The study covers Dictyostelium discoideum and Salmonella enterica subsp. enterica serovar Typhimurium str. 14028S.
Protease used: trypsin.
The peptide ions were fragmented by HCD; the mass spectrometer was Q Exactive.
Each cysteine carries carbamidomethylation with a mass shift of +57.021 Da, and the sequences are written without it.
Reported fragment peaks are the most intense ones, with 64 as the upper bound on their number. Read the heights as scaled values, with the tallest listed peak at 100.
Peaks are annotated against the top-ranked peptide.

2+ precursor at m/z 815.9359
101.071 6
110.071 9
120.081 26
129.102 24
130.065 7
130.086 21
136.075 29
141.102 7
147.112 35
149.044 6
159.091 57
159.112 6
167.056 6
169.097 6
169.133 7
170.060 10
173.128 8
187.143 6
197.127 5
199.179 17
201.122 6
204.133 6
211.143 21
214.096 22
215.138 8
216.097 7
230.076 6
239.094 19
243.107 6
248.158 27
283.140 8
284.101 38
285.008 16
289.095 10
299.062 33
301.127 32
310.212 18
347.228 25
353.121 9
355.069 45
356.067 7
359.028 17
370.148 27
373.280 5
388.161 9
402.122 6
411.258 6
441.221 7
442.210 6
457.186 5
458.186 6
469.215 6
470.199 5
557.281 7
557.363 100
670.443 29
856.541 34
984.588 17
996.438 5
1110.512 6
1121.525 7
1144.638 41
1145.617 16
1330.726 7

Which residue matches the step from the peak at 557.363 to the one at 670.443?
The step is 113.080; leucine or isoleucine (L/I) has residue mass 113.084 and matches it.

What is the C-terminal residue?
K, that is, lysine.

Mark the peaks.
147.112 y1
248.158 y2
347.228 y3
557.363 y5
670.443 y6
856.541 y8
984.588 y9
1144.638 y10
1330.726 y12
301.127 b2
388.161 b3
129.102 y1-H2O
130.086 y1-NH3
284.101 b2-NH3
370.148 b3-H2O
469.215 b4-H2O
470.199 b4-NH3
173.128 int. VT-CO
201.122 int. VT
211.143 int. LP
216.097 int. QS
289.095 int. CQ
310.212 int. VLP
411.258 int. PIVT
101.071 Q immonium
159.091 W immonium

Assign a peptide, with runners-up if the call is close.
{"WNSVCQSVLPIVTK": 0.99}

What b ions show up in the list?
b2 and b3.

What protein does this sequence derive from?
Uncharacterized protein (DDB_G0287833, Q54JR7, Dictyostelium discoideum), residues 957 to 970.

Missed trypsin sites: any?
There are none.

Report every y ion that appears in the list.
y1, y2, y3, y5, y6, y8, y9, y10 and y12.